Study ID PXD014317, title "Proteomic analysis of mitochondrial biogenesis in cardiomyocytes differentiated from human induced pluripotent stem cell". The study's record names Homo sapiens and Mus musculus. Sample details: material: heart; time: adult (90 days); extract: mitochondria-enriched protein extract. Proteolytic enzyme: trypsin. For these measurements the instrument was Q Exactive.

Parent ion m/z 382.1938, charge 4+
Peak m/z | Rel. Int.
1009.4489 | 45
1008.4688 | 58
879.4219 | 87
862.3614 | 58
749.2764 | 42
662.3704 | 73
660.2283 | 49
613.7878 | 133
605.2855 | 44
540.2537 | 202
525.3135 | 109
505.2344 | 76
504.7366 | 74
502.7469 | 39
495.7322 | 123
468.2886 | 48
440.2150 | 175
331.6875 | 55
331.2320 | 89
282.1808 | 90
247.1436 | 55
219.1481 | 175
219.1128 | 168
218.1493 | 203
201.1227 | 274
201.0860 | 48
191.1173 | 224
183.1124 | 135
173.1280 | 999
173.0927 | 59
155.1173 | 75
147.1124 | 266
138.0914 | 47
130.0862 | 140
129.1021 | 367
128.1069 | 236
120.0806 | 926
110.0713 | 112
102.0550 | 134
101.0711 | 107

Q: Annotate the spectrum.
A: y_1 (147.11) | y_2 (218.15) | y_3 (331.23) | y_4 (468.29) | y_5 (525.31) | y_6 (662.37) | y_6^2 (331.69) | y_8 (879.42) | y_8^2 (440.22) | y_9 (1008.47) | y_9^2 (504.74) | y_10^2 (540.25) | y_11^2 (613.79) | b_2 (201.12) | y_1-H2O (129.10) | y_1-NH3 (130.09) | y_9-H2O^2 (495.73) | b_2-H2O (183.11) | b_3-H2O (282.18) | a_2 (173.13) | internal AE-CO (173.09) | internal FA-CO (191.12) | internal AE (201.09) | internal FA (219.11) | internal VF-CO (219.15) | internal VF (247.14) | imm E (102.06) | imm H (110.07) | imm F (120.08) | y_9^2+i (505.23)

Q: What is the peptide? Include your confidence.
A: VTVFAEGC[Carbamidomethyl]HGHLAK (0.99)

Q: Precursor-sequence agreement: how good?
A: Theoretical m/z 382.1950; mass error -3.0 ppm.